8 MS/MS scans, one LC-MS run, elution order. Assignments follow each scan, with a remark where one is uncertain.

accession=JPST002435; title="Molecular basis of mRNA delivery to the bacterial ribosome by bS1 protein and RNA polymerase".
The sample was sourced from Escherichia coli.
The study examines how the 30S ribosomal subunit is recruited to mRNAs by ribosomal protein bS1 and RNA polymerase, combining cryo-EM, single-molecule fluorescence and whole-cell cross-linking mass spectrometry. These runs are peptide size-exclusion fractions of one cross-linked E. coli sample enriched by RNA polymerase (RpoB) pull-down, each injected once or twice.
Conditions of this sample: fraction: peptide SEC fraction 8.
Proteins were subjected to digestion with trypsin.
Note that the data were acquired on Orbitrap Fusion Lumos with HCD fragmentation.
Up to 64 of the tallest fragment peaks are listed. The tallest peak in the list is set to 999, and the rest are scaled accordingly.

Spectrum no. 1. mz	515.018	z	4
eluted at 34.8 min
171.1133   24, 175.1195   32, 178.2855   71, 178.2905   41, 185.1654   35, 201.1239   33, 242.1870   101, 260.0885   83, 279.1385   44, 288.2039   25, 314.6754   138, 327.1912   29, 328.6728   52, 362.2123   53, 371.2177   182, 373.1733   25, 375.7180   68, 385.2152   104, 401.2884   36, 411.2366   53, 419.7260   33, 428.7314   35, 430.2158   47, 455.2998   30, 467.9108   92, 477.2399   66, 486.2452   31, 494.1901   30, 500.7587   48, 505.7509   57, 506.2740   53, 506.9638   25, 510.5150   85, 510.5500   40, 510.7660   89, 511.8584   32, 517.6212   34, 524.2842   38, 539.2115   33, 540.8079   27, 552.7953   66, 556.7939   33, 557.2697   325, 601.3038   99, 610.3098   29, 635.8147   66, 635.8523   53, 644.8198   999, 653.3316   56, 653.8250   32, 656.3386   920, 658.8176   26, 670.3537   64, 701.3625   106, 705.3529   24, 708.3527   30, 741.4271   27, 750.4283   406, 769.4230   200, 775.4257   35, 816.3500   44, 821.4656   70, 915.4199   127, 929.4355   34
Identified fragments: y1 (175.1195), y2 (288.2039), y3 (401.2884), y5++ (327.1912), y6 (750.4283), y6++ (375.7180), y7 (821.4656), y7++ (411.2366), y9++ (524.2842), y10++ (552.7953), y11++ (601.3038), y12++ (644.8198), y12+++ (430.2158), y13++ (701.3625), y13+++ (467.9108), y18+++ (653.3316), b5 (557.2697), b5++ (279.1385), b6 (656.3386), b6++ (328.6728), b7 (769.4230), b8++ (428.7314), b9++ (477.2399), b10++ (505.7509), y12-H2O++ (635.8147), b8-H2O++ (419.7260), a2 (201.1239), a7 (741.4271), precursor-H2O++++ (510.5150), precursor-NH3++++ (510.7660)
Best match: VERGDVISD[Dehydrated]GPEAPHDILR, tentative; else VERGDVIS[Dehydrated]DGPEAPHDILR, doubtful
The fragments leave the site open.
Protein: DNA-directed RNA polymerase subunit beta' (rpoC, P0A8T8)

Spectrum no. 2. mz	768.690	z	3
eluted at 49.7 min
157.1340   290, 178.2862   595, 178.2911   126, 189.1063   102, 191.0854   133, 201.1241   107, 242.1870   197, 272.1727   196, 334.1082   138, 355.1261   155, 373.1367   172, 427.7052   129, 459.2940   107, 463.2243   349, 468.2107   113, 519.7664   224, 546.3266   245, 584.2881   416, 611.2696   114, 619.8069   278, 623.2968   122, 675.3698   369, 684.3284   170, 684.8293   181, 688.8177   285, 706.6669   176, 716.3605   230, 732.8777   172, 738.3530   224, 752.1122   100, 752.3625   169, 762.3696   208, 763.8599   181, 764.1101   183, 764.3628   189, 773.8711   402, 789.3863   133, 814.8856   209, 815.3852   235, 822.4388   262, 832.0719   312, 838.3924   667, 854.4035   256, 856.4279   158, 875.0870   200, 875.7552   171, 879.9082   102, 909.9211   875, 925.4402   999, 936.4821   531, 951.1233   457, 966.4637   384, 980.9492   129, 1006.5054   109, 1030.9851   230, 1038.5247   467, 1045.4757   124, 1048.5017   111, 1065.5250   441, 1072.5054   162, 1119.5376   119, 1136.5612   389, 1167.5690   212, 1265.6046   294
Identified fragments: y2 (272.1727), y12++ (623.2968), y13++ (688.8177), y14++ (738.3530), y15++ (773.8711), y16++ (838.3924), y17++ (909.9211), y18++ (966.4637), y19++ (1030.9851), b3 (373.1367), b3-H2O (355.1261), b4-H2O (468.2107), b5-H2O (611.2696), internal MSD (334.1082)
Best match: ENELE[Methyl]EAVMSDRDTGAAAEPR, tentative

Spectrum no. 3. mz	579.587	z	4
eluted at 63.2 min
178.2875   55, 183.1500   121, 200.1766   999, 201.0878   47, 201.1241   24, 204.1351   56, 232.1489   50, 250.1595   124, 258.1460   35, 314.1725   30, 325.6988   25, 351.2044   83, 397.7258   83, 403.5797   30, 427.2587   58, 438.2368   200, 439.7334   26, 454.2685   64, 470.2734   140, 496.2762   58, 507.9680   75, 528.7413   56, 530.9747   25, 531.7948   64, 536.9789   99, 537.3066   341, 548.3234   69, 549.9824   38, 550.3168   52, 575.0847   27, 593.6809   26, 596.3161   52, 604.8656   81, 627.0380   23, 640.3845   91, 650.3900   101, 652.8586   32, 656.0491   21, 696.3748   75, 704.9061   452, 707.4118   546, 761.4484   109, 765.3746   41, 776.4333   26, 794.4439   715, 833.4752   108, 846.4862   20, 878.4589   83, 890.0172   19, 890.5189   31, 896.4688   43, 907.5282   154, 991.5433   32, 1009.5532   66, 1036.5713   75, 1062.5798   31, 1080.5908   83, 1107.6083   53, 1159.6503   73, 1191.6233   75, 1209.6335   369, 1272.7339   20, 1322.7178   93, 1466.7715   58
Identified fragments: no assignments
Best match: no peptide assigned

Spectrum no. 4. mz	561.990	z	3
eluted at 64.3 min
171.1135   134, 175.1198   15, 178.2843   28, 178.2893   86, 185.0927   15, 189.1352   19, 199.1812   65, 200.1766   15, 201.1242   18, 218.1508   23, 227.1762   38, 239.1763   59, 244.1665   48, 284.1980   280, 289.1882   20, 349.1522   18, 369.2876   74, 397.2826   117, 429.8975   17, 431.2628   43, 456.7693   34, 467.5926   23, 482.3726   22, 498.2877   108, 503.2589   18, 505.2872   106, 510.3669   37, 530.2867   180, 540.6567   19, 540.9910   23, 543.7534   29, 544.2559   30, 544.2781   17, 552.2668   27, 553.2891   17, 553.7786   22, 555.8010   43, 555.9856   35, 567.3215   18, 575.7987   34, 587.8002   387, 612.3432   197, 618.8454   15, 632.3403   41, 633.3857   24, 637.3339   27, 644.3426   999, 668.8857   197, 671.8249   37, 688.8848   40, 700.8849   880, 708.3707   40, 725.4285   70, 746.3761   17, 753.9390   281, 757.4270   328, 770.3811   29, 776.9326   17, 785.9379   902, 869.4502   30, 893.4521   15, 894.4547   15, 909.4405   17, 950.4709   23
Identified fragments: y1 (175.1198), y3 (431.2628), y7++ (456.7693), y8++ (530.2867), y9++ (587.8002), y10++ (644.3426), y11++ (700.8849), y11+++ (467.5926), y12++ (757.4270), y12+++ (505.2872), y13++ (785.9379), b2 (171.1135), b3 (284.1980), b4 (397.2826), b5 (510.3669), y8-CH4SO++ (498.2877), y9-CH4SO++ (555.8010), y10-CH4SO++ (612.3432), y11-CH4SO++ (668.8857), y12-CH4SO++ (725.4285), y13-CH4SO++ (753.9390), y13-H2O++ (776.9326), b11-NH3++ (618.8454), a4 (369.2876), a5 (482.3726), precursor-CH4SO+++ (540.6567), precursor-H2O+++ (555.9856), internal LL-CO (199.1812), internal LL (227.1762), precursor-CH4SO+++ iso1 (540.9910)
Best match: IGLLLDM[Oxidation]PLRDIE[Methyl]R, leaning

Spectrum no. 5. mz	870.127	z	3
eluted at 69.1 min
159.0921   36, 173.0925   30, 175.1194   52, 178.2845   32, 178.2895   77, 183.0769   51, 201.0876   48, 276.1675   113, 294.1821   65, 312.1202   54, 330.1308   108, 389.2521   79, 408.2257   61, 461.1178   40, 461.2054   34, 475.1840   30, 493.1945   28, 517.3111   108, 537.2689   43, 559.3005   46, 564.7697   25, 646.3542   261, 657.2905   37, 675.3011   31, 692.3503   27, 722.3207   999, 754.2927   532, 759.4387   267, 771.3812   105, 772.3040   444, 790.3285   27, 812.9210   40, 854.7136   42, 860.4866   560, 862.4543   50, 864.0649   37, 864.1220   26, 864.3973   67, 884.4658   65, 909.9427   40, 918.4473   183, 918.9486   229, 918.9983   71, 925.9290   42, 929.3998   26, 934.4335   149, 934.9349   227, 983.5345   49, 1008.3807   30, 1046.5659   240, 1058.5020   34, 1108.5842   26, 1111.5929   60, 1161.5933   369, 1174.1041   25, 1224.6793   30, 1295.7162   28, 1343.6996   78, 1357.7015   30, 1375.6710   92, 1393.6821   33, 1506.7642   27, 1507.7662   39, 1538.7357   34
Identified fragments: y1 (175.1194), y4 (559.3005), y6 (771.3812), y7 (884.4658), y8 (983.5345), y9 (1111.5929), y10 (1224.6793), y11 (1295.7162), b8 (929.3998), b10++ (564.7697), b13++ (692.3503), b15++ (812.9210), b16++ (862.4543), b17++ (918.9983), precursor-NH3+++ (864.1220), imm W (159.0921)
Best match: QRAEEEADKAIAALQVLPDTPWR isolated at M+1, fairly confident
Monoisotopic mass: 2606.3453 Da
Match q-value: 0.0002
Protein: Octaprenyl diphosphate synthase (ispB, P0AD57)

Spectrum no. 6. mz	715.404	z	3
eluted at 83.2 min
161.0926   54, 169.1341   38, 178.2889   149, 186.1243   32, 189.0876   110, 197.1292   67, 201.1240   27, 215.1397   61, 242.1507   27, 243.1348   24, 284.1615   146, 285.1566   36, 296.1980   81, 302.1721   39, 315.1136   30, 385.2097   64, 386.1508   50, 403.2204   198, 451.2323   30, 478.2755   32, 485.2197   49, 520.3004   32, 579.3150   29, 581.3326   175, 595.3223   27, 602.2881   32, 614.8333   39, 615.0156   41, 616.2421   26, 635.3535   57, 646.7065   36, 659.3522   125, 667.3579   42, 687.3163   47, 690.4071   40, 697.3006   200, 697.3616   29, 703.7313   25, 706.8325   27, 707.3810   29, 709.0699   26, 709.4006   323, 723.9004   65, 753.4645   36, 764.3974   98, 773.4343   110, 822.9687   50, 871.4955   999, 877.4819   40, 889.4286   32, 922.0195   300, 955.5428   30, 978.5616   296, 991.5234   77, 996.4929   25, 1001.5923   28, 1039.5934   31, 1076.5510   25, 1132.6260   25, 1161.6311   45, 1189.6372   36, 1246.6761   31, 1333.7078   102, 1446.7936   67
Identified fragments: y8 (1001.5923), y9 (1132.6260), y10 (1246.6761), y11 (1333.7078), y11++ (667.3579), y12 (1446.7936), y12++ (723.9004), y13++ (773.4343), y14++ (822.9687), y15++ (871.4955), y16++ (922.0195), y16+++ (615.0156), y17++ (978.5616), b2 (189.0876), b3 (302.1721), b4 (403.2204), y10-H2O++ (614.8333), b3-H2O (284.1615), b4-H2O (385.2097), b6-H2O (581.3326), a2 (161.0926), precursor-H2O+++ (709.4006), internal PV-CO (169.1341), internal PV (197.1292), internal IS (201.1240), internal TL (215.1397), internal EL (243.1348), internal PVV (296.1980)
Best match: STLTPVVISNMDE[Methyl]IKELIK, doubtful; else STLTPVVISNMDEIKE[Methyl]LIK, doubtful; else STLTPVVISNMD[Methyl]EIKELIK, doubtful
The fragments leave the site open.

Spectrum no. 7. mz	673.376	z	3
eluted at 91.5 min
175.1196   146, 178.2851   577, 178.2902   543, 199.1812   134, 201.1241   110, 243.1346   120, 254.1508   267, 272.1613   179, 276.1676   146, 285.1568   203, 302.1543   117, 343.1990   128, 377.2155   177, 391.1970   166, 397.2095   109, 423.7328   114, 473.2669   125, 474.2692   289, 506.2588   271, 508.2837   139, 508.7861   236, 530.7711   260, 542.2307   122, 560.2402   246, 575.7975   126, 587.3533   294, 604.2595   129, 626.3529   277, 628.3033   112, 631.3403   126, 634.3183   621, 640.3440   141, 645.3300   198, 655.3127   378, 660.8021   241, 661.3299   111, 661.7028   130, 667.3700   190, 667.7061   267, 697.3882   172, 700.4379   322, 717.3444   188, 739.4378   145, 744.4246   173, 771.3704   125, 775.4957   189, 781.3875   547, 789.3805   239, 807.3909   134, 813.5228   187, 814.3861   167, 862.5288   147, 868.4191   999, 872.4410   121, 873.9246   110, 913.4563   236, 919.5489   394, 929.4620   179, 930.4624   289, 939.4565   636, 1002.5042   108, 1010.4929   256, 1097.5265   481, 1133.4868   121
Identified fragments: no assignments
Best match: no confident match

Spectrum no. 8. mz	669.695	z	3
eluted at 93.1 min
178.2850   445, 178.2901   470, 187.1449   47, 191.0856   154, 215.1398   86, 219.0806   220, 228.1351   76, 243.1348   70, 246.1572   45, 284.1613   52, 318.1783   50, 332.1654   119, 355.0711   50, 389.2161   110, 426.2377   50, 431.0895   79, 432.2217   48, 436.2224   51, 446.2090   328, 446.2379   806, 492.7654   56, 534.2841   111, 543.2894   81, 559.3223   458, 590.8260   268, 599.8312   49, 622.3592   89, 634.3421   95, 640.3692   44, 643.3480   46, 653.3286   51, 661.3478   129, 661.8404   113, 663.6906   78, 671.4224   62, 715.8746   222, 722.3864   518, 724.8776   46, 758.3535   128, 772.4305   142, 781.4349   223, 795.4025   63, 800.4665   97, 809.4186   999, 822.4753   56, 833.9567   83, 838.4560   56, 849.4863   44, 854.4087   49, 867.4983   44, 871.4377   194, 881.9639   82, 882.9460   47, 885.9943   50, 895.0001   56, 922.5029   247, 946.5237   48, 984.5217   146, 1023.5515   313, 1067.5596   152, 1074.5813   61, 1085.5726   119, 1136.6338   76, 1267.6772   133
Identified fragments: y2 (318.1783), y3 (389.2161), y4 (446.2379), y5 (559.3223), y6 (722.3864), y7 (809.4186), y8 (922.5029), y9 (1023.5515), y10 (1136.6338), y15++ (781.4349), y16++ (838.4560), y17++ (895.0001), b2 (219.0806), b3 (332.1654), b4 (446.2090), b8 (758.3535), b9 (871.4377), b10 (984.5217), b11 (1085.5726), y15-H2O++ (772.4305), y17-H2O++ (885.9943), b9-NH3 (854.4087), b11-H2O (1067.5596), b13-H2O (1267.6772), a2 (191.0856), precursor-H2O+++ (663.6906), internal LT-CO (187.1449), internal LT (215.1398), internal LN (228.1351), internal PGSAL (426.2377)
Best match: SMLNPGSALLTLSYLGAE[Methyl]R, fairly confident
Monoisotopic mass: 2006.0507 Da
Protein: Enoyl-[acyl-carrier-protein] reductase [NADH] FabI (fabI, P0AEK5)